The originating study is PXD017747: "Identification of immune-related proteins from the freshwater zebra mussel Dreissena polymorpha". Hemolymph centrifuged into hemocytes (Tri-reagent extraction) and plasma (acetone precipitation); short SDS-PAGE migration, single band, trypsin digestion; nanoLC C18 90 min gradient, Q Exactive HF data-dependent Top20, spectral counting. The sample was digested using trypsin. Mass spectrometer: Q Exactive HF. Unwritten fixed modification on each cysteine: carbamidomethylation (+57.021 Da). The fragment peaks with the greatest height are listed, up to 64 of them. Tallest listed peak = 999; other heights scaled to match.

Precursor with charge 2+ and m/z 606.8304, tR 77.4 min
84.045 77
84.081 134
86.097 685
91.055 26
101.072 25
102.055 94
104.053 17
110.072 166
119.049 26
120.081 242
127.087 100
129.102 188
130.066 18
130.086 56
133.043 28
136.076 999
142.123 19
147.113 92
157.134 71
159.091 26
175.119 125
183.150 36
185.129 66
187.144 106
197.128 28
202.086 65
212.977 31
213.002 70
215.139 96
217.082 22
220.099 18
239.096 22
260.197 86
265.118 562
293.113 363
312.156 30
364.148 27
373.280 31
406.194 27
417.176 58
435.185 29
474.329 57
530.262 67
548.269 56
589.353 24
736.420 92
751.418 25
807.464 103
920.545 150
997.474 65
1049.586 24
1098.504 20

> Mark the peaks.
147.113 y1; 260.197 y2; 373.280 y3; 474.329 y4; 589.353 y5; 736.420 y6; 807.464 y7; 920.545 y8; 1049.586 y9; 293.113 b2; 406.194 b3; 129.102 y1-H2O; 130.086 y1-NH3; 265.118 a2; 157.134 internal LA-CO; 185.129 internal LA; 187.144 internal TI-CO; 197.128 internal TI-H2O; 215.139 internal TI; 217.082 internal DT; 364.148 internal FDT; 435.185 internal AFDT; 84.045 Imm-E-H2O; 84.081 Imm-K-NH3; 86.097 Imm-L/I; 102.055 Imm-E; 120.081 Imm-F; 136.076 Imm-Y

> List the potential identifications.
YELAFDTILK
Assignment confidence: 0.99

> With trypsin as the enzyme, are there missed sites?
It has none.

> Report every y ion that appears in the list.
y1, y2, y3, y4, y5, y6, y7, y8 and y9.

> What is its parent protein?
C1q domain-containing protein (DPMN_143374, A0A9D4GCS5), residues 47 to 56; the same sequence is also encoded elsewhere (other genes: 2).

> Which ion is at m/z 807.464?
The peak at m/z 807.464 is y7: the last 7 residues (AFDTILK), charge 1+.